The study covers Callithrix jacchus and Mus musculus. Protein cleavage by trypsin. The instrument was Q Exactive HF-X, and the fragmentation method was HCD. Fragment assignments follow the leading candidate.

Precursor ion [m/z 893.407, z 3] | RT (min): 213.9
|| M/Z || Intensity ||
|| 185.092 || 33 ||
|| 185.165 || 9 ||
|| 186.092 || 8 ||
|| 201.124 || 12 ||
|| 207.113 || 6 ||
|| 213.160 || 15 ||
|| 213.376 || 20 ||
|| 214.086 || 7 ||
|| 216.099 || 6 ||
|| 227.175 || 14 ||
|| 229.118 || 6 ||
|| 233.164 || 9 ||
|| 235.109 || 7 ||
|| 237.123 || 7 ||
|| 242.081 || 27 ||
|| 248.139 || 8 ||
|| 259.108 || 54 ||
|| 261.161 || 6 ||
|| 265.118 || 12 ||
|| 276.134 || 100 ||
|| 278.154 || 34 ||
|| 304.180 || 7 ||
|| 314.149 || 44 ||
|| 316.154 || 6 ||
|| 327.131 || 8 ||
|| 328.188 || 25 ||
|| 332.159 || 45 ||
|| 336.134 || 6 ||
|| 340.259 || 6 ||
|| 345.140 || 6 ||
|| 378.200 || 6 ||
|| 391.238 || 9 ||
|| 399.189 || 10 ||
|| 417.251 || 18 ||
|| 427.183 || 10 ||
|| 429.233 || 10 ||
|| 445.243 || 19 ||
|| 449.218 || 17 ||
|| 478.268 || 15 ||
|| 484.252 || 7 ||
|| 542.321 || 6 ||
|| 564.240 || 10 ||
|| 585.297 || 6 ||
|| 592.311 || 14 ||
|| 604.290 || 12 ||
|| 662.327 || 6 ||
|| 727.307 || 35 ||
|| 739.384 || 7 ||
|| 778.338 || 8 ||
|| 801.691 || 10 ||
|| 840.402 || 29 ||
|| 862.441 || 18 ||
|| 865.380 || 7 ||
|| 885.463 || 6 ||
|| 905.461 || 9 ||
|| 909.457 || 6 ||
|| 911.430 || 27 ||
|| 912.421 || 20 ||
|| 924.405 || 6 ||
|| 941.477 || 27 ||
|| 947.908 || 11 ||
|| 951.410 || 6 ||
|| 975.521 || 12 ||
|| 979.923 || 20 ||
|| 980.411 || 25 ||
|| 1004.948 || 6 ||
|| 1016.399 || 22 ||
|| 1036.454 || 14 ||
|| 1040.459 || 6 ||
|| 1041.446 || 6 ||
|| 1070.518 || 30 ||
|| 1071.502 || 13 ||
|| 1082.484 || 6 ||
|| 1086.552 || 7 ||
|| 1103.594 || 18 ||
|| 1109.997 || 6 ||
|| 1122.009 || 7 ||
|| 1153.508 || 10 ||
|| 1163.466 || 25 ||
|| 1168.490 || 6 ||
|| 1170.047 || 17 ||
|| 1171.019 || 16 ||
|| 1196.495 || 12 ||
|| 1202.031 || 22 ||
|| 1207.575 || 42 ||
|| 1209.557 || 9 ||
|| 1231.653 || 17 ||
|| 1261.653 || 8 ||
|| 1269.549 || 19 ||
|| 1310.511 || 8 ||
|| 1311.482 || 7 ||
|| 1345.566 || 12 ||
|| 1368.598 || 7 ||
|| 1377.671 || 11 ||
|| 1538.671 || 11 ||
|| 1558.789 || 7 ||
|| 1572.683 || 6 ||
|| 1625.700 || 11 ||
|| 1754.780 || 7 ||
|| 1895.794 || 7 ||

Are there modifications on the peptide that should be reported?
Yep: oxidation on M8 and carboxymethylation on C11.

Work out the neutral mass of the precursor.
With 1.00728 as the proton mass, (m/z − 1.00728) × 3 = 2677.199 Da.

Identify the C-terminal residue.
Lysine, K.

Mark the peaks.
[(278.154, "y2 +MK"), (391.238, "y3 +I"), (478.268, "y4 +S"), (592.311, "y5 +N"), (739.384, "y6 +F"), (941.477, "y8 +TT"), (1070.518, "y9 +E"), (1207.575, "y10 +H"), (604.290, "y10++"), (1377.671, "y12 +GI"), (1538.671, "y13 +C[Carboxymethyl]"), (1625.700, "y14 +S"), (1754.780, "y15 +E"), (951.410, "y16++ +M[Oxidation]"), (979.923, "y17++ +G"), (1036.454, "y18++ +L"), (1109.997, "y19++ +F"), (1153.508, "y20++ +S"), (1202.031, "y21++ +P"), (801.691, "y21+++"), (276.134, "b2 +FQ"), (259.108, "b2-NH3"), (248.139, "a2"), (314.149, "int PSF-H2O"), (332.159, "int PSF"), (445.243, "int PSFL")]

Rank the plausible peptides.
FQPSFLGM[Oxidation]ESC[Carboxymethyl]GIHETTFNSIMK
Certainty: 99%
Not ruled out: n/a